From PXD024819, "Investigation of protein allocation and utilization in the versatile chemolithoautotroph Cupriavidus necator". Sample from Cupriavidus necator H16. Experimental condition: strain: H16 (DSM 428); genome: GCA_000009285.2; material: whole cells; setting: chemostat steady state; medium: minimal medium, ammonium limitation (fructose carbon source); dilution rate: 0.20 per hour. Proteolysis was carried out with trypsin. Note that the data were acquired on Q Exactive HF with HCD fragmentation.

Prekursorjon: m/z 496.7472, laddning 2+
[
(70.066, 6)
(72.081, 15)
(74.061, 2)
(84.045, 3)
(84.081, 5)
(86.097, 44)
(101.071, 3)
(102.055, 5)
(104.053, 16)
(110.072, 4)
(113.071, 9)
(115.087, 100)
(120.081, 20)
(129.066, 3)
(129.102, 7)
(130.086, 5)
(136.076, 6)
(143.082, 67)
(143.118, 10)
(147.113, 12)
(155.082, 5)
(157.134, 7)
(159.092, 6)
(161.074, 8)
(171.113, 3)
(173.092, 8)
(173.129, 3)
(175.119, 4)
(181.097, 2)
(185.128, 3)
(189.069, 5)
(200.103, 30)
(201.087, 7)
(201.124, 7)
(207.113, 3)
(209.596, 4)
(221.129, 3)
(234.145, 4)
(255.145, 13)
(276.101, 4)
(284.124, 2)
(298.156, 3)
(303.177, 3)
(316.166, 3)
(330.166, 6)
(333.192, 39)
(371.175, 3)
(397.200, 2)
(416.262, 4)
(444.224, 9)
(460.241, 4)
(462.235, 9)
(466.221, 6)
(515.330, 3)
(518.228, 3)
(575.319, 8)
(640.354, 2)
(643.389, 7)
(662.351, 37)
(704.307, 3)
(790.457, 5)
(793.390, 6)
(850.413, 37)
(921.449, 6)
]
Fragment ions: 84.045 -> imm E-H2O; 84.081 -> imm K-NH3; 86.097 -> imm L/I; 101.071 -> AG-CO internal; 102.055 -> imm E; 104.053 -> imm M; 115.087 -> a2; 129.066 -> AG internal; 129.102 -> y1-H2O; 130.086 -> y1-NH3; 143.082 -> b2; 147.113 -> y1; 159.092 -> imm W; 161.074 -> GM-CO internal; 173.129 -> SL-CO internal; 189.069 -> GM internal; 200.103 -> b3; 201.124 -> SL internal; 276.101 -> GMS internal; 316.166 -> y2-NH3; 330.166 -> SLE internal; 333.192 -> y2; 397.200 -> y6++; 444.224 -> y3-H2O; 462.235 -> y3; 575.319 -> y4; 662.351 -> y5; 793.390 -> y6; 850.413 -> y7; 921.449 -> y8
Candidate: AAGMSLEWK (0.99)
Precursor error: +0.1 ppm
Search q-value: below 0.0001
Organism: Cupriavidus necator
Stretches of unproven order: none
Probable second peptide in the scan: AEFGAVLGAR [z=2] - 175.119 -> y1; 201.087 -> b2; 303.177 -> y3; 416.262 -> y4; 515.330 -> y5; 643.389 -> y7; 790.457 -> y8